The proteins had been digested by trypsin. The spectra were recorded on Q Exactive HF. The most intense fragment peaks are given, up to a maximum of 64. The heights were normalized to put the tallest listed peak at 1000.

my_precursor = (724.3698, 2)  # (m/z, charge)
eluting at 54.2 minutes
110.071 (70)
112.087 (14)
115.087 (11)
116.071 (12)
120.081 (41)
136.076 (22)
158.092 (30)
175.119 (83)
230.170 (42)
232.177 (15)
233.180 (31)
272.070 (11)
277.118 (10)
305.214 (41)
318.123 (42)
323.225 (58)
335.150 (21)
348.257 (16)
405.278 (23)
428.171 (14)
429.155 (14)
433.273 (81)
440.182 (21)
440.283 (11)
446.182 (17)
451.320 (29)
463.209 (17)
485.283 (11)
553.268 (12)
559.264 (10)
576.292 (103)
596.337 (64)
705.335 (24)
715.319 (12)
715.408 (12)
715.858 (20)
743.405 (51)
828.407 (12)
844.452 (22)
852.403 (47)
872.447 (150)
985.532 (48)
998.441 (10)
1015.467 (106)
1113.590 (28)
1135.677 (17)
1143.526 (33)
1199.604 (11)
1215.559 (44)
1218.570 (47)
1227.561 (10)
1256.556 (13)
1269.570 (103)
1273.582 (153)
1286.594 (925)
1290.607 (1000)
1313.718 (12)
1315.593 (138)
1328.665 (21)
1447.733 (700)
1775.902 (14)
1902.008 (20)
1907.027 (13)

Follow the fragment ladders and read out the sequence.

Neutral mass 1446.725 Da (precursor m/z 724.3698, 2+).

We read the y series from the C-terminus, starting from water plus a proton (19.018):
y1 175.119: +156.101 = R
y2 335.150: +160.031 = C(+57.02)
y3 463.209: +128.059 = Q
y4 576.292: +113.083 = L/I
y5 705.335: +129.043 = E
y6 852.403: +147.068 = F
y7 1015.467: +163.064 = Y
Delta (MH+ - last y): 432.27 = Q with the terminal +304.21

From a start of one proton (1.007), the b ions read from the N-terminal end:
b1 433.273: +432.266 = Q with the terminal +304.21
b2 596.337: +163.064 = Y
b3 743.405: +147.068 = F
b4 872.447: +129.042 = E
b5 985.532: +113.085 = L/I
b6 1113.590: +128.058 = Q
Last b ion to MH+ minus water: 316.13 = a gap that may be C(+57.02) + R (this step gives no order)

Spectrum assigned to [TMTpro]-QYFELQC[Carbamidomethyl]R (calc. 1446.725 Da). Telling L from I takes more than these masses.

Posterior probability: 0.99
Fragment assignments: imm(R-NH3) at 112.087; imm(F) at 120.081; imm(Y) at 136.076; y1-NH3+ at 158.092; y1+ at 175.119; intact tag at 305.214; y2-NH3+ at 318.123; y2+ at 335.150; a1+ at 405.278; b1+ at 433.273; int(YFE) at 440.182; y3-NH3+ at 446.182; y3+ at 463.209; int(YFEL) at 553.268; y4-NH3+ at 559.264; y4+ at 576.292; b2+ at 596.337; y5+ at 705.335; a3+ at 715.408; precursor-NH3++ at 715.858; b3+ at 743.405; a4+ at 844.452; y6+ at 852.403; b4+ at 872.447; b5+ at 985.532; y7-NH3+ at 998.441; y7+ at 1015.467; b6+ at 1113.590; precursor+ at 1447.733